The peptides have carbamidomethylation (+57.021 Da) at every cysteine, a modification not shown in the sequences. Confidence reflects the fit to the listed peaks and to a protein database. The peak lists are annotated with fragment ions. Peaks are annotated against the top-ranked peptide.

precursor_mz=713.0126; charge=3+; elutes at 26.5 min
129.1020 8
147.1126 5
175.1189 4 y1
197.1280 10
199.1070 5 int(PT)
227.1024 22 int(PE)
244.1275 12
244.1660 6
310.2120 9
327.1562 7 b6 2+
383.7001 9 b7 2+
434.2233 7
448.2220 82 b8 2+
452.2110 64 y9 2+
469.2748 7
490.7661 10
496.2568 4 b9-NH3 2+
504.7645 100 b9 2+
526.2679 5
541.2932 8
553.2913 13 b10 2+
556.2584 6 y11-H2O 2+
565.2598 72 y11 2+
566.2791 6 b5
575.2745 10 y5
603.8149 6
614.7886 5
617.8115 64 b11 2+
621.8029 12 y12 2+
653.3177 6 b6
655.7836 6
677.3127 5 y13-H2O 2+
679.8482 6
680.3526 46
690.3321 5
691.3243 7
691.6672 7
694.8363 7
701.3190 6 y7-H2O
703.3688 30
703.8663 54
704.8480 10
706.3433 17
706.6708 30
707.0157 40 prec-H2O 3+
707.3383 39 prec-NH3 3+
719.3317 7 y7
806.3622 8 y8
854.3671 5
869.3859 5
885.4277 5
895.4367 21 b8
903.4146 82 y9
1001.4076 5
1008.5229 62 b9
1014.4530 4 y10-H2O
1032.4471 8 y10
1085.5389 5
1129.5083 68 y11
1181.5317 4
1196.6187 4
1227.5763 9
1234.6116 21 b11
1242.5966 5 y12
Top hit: RSQGHSLELPEPSGSPTSDR
Certainty: near certain, 99%
PTMs: none
Elemental formula: C87H141N29O34
Precursor mass error: -1.7 ppm

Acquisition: Sample conditions: run type: standard. Peptide fragmentation: HCD. Sample: chemically synthesised peptides.